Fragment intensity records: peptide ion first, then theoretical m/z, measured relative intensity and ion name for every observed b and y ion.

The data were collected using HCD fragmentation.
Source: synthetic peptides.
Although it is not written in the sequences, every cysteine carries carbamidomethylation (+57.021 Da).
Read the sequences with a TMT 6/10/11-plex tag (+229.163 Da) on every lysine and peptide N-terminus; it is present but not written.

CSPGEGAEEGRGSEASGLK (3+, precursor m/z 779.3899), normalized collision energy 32
[376.276,25][y1] [390.201,50][b1] [477.233,50][b2] [546.381,12][y3] [595.838,100][y10²⁺]
[633.413,25][y4] [660.359,62][y11²⁺] [680.312,25][b11²⁺] [704.450,38][y5] [760.350,38][b5]
[788.910,75][y14²⁺] [816.860,38][b14²⁺] [817.371,25][b6] [930.468,62][y17²⁺] [973.984,38][y18²⁺]
[977.547,25][y8] [1017.451,25][b8] [1146.494,12][b9]

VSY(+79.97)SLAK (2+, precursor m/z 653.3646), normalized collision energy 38
[329.239,67][b1] [376.276,100][y1] [416.271,24][b2] [447.313,38][y2] [560.397,17][y3]
[647.429,26][y4] [659.300,11][b3] [746.332,15][b4] [859.416,20][b5] [890.459,6][y5]
[930.453,28][b6] [977.491,44][y6]

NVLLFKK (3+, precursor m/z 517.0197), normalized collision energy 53
[344.213,100][b1] [376.276,29][y1] [440.805,1][y3²⁺] [443.282,57][b2] [556.366,38][b3]
[669.450,12][b4] [733.534,2][y2] [816.518,2][b5] [880.602,1][y3]

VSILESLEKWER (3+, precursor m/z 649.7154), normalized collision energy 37
[175.119,90][y1] [304.162,6][y2] [329.239,48][b1] [416.271,31][b2] [424.253,49][y4²⁺]
[488.774,5][y5²⁺] [490.241,12][y3] [529.355,45][b3] [545.316,9][y6²⁺] [588.832,78][y7²⁺]
[642.439,41][b4] [653.354,9][y8²⁺] [709.896,21][y9²⁺] [729.453,51][b9²⁺] [766.438,12][y10²⁺]
[771.481,51][b5] [809.954,100][y11²⁺] [822.492,20][b10²⁺] [847.499,10][y4] [858.513,29][b6]
[887.014,81][b11²⁺] [971.597,8][b7] [976.541,9][y5] [1100.640,17][b8] [1176.657,17][y7]
[1305.700,15][y8] [1418.784,11][y9] [1618.900,7][y11]